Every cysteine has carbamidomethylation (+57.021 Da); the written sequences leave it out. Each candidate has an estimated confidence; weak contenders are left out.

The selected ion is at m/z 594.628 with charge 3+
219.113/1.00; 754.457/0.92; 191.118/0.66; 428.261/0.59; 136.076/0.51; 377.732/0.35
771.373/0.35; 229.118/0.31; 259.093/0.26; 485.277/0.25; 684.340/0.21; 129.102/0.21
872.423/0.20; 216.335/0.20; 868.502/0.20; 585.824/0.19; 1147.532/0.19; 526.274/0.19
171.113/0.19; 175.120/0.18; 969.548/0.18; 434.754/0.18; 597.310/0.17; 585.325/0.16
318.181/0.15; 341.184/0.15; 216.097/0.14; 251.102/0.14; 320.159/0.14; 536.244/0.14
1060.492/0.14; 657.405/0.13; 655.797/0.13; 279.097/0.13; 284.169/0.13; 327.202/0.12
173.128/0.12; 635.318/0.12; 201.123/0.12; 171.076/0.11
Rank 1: LGTSIYSSTTSSAGNAHK (very high)
Mods: none | Formula: C74H120N22O29 | Cleavages seen: 10 of 17 | Observed mass: 1780.862 Da
Explained peaks: 129.10 is y1-H2O, 136.08 is imm. Y, 171.11 is b2, 216.10 is int(SAG), 284.17 is y2, 341.18 is b4-H2O, 526.27 is y5, 597.31 is y6, 655.80 is y13++, 684.34 is y7, 771.37 is y8, 872.42 is y9, 1060.49 is y11, 1147.53 is y12

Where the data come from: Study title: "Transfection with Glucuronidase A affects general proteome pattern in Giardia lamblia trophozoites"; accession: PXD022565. The biological source of the sample is Giardia duodenalis assemblage B. Trophozoite pellets lysed in 8 M urea, reduced, alkylated, acetone precipitated, trypsin digested; 500 ng injected in triplicate on EASY-nLC 1000 C18 60 min gradient, Q Exactive HF, top-15 data-dependent acquisition. Digest: trypsin. Recorded with HCD fragmentation (instrument: Q Exactive HF).